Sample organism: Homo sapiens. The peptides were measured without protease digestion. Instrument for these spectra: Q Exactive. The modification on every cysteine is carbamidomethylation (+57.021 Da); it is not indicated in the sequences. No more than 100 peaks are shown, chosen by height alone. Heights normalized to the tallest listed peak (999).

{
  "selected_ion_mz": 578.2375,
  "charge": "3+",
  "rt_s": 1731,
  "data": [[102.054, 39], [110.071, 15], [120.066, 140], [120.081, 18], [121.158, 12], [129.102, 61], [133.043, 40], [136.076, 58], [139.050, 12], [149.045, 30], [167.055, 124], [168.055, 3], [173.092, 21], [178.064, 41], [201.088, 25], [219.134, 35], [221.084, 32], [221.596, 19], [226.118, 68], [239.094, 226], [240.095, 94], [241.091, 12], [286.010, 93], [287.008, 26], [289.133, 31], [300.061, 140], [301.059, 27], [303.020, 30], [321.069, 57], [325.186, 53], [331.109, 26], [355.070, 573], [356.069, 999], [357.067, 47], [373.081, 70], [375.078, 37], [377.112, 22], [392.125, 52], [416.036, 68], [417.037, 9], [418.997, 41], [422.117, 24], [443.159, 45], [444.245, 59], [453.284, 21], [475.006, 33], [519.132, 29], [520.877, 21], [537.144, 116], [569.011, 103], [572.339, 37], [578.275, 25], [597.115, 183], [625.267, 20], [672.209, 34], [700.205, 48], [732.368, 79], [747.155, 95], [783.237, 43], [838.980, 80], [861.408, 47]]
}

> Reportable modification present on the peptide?
Modifications to report: none.

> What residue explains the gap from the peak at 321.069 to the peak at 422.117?
Delta = 101.048; match: threonine (T) (residue mass 101.048).

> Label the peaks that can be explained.
mz,ion
102.054,y_1-H2O
120.066,y_1
133.043,a_1
136.076,imm(Y)
219.134,y_2
321.069,b_2
422.117,b_3
444.245,y_4
519.132,b_4-H2O
537.144,b_4
572.339,y_5
672.209,a_5
700.205,b_5
732.368,y_6
783.237,b_6-H2O
861.408,y_7

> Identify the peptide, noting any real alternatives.
CCTDYTAECKPQVT - confident, 99%

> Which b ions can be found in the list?
b2, b3, b4 and b5.